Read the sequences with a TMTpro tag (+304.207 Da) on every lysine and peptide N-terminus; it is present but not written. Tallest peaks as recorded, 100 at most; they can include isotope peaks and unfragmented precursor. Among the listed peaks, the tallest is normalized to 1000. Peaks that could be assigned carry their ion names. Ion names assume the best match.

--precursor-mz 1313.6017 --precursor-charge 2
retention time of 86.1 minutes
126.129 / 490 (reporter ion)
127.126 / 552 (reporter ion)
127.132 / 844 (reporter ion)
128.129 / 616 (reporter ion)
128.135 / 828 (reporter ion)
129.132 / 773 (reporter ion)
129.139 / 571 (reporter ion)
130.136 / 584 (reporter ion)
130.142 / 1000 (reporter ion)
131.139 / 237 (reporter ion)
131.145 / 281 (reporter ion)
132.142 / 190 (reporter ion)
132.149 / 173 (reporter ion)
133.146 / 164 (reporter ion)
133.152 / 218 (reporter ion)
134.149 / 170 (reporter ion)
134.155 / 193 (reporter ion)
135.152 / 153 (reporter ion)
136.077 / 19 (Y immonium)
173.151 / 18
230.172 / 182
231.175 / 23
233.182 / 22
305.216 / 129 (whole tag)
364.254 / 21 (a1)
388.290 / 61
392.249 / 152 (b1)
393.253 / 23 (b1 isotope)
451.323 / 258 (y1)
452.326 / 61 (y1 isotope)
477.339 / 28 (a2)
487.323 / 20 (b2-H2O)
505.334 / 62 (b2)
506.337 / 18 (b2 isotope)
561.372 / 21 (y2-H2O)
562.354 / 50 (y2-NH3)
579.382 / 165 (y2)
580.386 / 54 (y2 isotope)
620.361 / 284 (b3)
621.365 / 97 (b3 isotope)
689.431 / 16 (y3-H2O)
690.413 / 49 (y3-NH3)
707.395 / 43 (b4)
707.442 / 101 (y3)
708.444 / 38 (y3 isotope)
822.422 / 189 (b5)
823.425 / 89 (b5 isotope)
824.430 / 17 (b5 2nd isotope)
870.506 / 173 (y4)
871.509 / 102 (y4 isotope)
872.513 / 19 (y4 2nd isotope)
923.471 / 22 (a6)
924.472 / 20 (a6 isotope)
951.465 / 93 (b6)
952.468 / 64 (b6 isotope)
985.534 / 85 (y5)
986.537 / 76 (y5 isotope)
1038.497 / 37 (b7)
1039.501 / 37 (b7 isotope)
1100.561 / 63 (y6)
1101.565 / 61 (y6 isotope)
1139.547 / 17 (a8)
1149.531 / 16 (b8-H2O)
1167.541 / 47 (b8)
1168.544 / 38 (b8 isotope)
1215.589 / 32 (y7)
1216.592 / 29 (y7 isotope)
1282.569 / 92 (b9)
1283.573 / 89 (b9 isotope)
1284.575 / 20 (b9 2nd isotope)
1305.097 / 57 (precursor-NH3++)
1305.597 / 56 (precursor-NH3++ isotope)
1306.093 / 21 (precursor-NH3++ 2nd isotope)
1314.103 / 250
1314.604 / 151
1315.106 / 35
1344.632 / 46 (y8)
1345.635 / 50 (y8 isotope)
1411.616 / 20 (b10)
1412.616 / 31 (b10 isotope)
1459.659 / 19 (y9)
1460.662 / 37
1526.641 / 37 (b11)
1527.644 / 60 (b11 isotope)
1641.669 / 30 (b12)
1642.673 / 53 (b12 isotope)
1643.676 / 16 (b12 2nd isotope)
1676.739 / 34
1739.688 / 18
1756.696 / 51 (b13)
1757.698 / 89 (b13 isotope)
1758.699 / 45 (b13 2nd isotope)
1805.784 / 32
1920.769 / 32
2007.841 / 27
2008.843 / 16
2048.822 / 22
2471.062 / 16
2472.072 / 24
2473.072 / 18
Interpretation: SLDSDESEDEDDDYQQK, probability 99%
Elemental formula: C95[13C]14H166N22[15N]4O48
Monoisotopic mass: 2625.1699 Da
Mass error: +7.2 ppm
Intensity explained: 92%
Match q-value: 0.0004

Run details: Origin (species): Mus musculus. The enzyme used for digestion was trypsin. Instrument: Orbitrap Exploris 480, HCD.